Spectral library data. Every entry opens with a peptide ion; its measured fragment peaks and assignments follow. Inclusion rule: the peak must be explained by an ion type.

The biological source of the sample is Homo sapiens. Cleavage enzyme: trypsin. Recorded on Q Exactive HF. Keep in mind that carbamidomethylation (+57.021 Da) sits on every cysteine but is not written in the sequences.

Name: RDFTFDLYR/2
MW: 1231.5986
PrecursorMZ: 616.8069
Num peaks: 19
86.097 48 L/I immonium
112.087 7 R-17 immonium
120.081 36 F immonium
136.076 60 Y immonium
157.108 8 y1-18
158.092 7 y1-17
175.119 79 y1
272.135 8 b2
321.155 15 y2-17
451.266 100 y3
608.293 42 precursor-17(2+)
765.319 22 b6-17
782.345 91 b6
814.413 5 y6
895.432 25 b7
961.477 23 y7
1030.493 6 a8
1058.492 22 b8
1076.502 9 y8
Match probability: 99%

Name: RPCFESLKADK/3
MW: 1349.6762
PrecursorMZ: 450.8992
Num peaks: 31
102.055 44 E immonium
120.081 94 F immonium
129.102 100 y1-18
130.086 40 y1-17
147.113 38 y1
207.599 16 b3(2+)
244.128 4 y2-18
254.160 35 b2
262.139 12 y2
315.165 19 y3-18
331.195 5 y6(2+)
333.176 54 y3
400.253 11 internal-SLKA
414.192 58 b3
443.258 11 y4-18
461.272 39 y4
533.266 29 a4
556.346 3 y5-18
561.260 59 b4
574.352 14 y5
602.791 6 b10(2+)
643.372 5 y6-18
661.386 48 y6
690.301 35 b5
759.323 5 b6-18
760.315 4 b6-17
772.423 4 y7-18
777.334 35 b6
790.420 11 y7
862.419 14 a7
890.420 29 b7
Match probability: 99%